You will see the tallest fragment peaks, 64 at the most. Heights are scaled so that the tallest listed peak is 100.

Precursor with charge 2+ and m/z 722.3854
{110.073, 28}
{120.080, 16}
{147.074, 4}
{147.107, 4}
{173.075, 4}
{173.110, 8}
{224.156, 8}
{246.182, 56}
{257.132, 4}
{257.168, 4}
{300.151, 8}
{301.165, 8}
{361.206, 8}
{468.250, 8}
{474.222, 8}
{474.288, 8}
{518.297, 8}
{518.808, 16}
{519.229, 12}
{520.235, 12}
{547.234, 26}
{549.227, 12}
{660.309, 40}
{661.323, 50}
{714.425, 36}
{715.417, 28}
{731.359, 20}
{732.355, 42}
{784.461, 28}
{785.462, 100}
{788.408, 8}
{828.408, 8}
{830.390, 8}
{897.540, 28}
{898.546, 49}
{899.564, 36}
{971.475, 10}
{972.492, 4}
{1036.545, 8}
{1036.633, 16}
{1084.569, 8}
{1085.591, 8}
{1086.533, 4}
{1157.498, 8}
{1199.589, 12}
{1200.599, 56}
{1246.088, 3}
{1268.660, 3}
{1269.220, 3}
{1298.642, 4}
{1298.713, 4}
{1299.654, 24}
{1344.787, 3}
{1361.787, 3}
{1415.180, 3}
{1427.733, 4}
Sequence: DFFHLAPAAIDVK
P(correct): 0.99
Runners-up: none found
Calculated mass: 1442.7558 Da | Mass error: +0.3 ppm | Bond coverage: 7 of 12 | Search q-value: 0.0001 | Precursor neutral mass: 1442.756 Da
Labelled peaks: [(110.07, "immonium H"), (120.08, "immonium F"), (246.18, "y2"), (361.21, "y3"), (468.25, "PAAID internal"), (474.29, "y4"), (547.23, "b4"), (660.31, "b5"), (731.36, "b6"), (784.46, "y8"), (828.41, "b7"), (897.54, "y9")]

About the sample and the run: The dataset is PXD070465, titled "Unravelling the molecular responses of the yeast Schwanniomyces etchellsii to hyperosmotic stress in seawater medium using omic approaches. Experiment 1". Experimental condition: organism: Schwanniomyces etchellsii; strain: CECT 11406; material: yeast cells. Digestion of the proteins employed trypsin. Spectra from TripleTOF 6600+.